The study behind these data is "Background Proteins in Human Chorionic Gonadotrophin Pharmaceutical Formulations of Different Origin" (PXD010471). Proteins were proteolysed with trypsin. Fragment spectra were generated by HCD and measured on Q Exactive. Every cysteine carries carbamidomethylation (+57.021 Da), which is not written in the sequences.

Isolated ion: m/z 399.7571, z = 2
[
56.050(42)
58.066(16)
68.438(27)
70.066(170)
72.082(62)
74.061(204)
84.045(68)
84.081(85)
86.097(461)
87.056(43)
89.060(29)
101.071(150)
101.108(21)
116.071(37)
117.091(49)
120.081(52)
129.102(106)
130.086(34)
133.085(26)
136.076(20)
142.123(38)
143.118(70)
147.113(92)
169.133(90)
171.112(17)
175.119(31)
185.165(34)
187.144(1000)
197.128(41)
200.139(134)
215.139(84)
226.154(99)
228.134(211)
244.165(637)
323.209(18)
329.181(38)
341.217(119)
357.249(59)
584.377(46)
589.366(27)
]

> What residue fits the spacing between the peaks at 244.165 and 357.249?
The separation is 113.084, consistent with leucine or isoleucine (L/I) at residue mass 113.084.

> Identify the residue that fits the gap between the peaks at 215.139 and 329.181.
The difference is 114.042, which corresponds to asparagine (N), residue mass 114.043.

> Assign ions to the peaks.
- 147.113: y1 +K
- 244.165: y2 +P
- 357.249: y3 +L
- 584.377: y5 +NL
- 215.139: b2 +TL
- 329.181: b3 +N
- 129.102: y1-H2O
- 130.086: y1-NH3
- 226.154: y2-H2O
- 197.128: b2-H2O
- 74.061: a1
- 187.144: a2
- 200.139: internal-LN-CO
- 228.134: internal-LN
- 341.217: internal-LNL
- 70.066: imm. P
- 84.081: imm. K-NH3
- 86.097: imm. L/I
- 87.056: imm. N
- 101.108: imm. K

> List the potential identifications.
TLNLLPK
Estimated probability: 98%

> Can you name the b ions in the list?
b2 and b3.

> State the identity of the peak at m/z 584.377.
The peak at m/z 584.377 is y5: the last 5 residues (NLLPK), charge 1+.

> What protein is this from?
Pregnancy-specific beta-1-glycoprotein 1 (PSG1, P11464), residues 232 to 238; the same sequence is also encoded elsewhere (other genes: 6).